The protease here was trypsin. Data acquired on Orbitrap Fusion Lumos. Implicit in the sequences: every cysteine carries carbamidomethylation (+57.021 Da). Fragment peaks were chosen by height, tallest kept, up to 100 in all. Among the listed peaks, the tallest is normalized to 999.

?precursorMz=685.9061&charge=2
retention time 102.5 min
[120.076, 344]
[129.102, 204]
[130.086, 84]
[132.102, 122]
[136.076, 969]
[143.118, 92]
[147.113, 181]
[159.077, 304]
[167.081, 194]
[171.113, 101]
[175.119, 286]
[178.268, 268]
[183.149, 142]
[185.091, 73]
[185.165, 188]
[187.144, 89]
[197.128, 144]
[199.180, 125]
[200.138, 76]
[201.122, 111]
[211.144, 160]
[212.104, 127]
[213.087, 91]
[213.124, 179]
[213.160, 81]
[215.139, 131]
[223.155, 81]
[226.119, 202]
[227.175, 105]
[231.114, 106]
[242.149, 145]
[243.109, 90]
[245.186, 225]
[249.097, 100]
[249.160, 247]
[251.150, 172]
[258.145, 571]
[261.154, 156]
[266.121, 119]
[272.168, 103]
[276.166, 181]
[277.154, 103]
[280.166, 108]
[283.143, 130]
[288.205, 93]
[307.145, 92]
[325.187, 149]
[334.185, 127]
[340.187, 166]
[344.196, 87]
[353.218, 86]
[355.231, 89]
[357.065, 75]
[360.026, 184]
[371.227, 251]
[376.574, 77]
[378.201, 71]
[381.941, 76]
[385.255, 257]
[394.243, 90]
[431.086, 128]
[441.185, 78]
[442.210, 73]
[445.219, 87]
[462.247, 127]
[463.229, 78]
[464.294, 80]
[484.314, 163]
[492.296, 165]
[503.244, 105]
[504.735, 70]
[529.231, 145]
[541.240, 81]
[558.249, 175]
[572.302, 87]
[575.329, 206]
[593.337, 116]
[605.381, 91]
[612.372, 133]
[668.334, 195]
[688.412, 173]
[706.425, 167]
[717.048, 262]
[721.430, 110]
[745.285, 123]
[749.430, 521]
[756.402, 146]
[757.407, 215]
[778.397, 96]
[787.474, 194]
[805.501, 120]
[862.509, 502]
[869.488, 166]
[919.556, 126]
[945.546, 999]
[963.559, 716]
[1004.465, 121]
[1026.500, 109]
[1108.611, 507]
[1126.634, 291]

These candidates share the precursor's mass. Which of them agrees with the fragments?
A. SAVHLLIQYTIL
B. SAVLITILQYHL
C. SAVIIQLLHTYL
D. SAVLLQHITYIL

D (SAVLLQHITYIL). Tally of matched b and y ions: 6 for A, 5 for B, 6 for C and 11 for D.

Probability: 99%
Peak labels:
945.55  b9-H2O
136.08  imm. Y
963.56  b9
258.15  b3
749.43  b7
1108.61  b10-H2O
862.51  b8
159.08  b2
1126.63  b10
371.23  b4
245.19  y2
869.49  y7-H2O
492.30  internal LLQH
484.31  b5
612.37  b6
132.10  y1
721.43  a7
227.18  y2-H2O
355.23  internal LLQ
353.22  b4-H2O
378.20  internal ITY